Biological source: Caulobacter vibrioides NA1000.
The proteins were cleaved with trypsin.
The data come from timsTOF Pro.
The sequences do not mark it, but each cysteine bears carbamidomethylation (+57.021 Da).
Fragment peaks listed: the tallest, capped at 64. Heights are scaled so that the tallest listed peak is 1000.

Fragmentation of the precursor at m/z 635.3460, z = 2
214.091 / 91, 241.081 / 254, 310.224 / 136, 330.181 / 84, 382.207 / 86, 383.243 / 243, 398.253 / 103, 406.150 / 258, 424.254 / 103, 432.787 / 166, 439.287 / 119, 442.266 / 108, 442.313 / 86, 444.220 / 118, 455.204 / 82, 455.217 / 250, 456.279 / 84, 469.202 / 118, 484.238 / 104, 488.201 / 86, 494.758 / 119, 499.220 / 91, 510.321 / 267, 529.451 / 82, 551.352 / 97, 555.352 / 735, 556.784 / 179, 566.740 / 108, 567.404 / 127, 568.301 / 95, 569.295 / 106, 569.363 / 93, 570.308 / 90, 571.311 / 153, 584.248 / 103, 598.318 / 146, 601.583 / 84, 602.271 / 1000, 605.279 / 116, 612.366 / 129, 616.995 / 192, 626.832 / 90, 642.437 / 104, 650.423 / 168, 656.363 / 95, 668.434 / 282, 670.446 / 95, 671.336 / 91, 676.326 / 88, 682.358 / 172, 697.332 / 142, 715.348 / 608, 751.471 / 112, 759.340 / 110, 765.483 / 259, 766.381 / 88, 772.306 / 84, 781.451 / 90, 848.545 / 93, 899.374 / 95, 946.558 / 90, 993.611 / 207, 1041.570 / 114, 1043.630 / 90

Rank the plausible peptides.
LIGTAVLPVEEE (99%)

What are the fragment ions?
602.27: y5; 555.35: b6; 715.35: y6; 668.43: b7; 765.48: b8; 406.15: y3; 455.22: internal PVEE; 993.61: b10; 650.42: b7-H2O; 697.33: y6-H2O; 584.25: y5-H2O; 626.83: parent-NH3++; 456.28: b5